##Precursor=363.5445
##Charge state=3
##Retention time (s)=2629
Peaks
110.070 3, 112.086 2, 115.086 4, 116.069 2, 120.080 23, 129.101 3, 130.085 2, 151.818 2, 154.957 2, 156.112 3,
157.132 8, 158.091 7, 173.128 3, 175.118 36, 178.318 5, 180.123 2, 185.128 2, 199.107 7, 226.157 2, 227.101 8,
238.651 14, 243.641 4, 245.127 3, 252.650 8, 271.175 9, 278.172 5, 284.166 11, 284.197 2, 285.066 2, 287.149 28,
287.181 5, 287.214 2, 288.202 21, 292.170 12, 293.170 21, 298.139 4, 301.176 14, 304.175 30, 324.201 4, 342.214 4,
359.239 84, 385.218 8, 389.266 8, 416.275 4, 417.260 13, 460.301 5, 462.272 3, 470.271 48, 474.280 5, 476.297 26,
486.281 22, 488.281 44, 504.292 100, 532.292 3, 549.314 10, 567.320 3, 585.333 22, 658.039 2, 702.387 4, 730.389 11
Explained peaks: 175.118 y1 +R, 288.202 y2 +I, 359.239 y3 +A, 180.123 y3++, 488.281 y4 +E, 585.333 y5 +P, 293.170 y5++, 304.175 b2 +FR, 417.260 b3 +I, 504.292 b4 +S, 252.650 b4++, 301.176 b5++ +P, 730.389 b6 +E, 158.091 y1-NH3, 271.175 y2-NH3, 342.214 y3-NH3, 470.271 y4-H2O, 567.320 y5-H2O, 284.166 y5-H2O++, 462.272 y8-H2O++, 287.149 b2-NH3, 486.281 b4-H2O, 243.641 b4-H2O++, 292.170 b5-H2O++, 389.266 a3, 476.297 a4, 702.387 a6, 157.132 internal AI-CO, 185.128 internal AI, 199.107 internal PE-CO, 227.101 internal PE, 298.139 internal PEA, 112.086 immonium R-NH3, 120.080 immonium F
Putative peptide: FRISPEAIR
Confidence in the match: very high, 99%
Could also be: none
Formula: C49H81N15O13; Calculated monoisotopic mass: 1087.6138 Da; Mass error: -2.0 ppm; Cleavages seen: 7 of 8

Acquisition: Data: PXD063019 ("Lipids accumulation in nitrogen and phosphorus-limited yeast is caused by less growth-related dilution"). Species listed for the study: Yarrowia lipolytica and Rhodotorula toruloides. Experimental condition: strain: IFO0880; material: cells; method: label-free data-dependent acquisition, Orbitrap Fusion Lumos. The protein sample was treated with trypsin for digestion. Ions fragmented via HCD.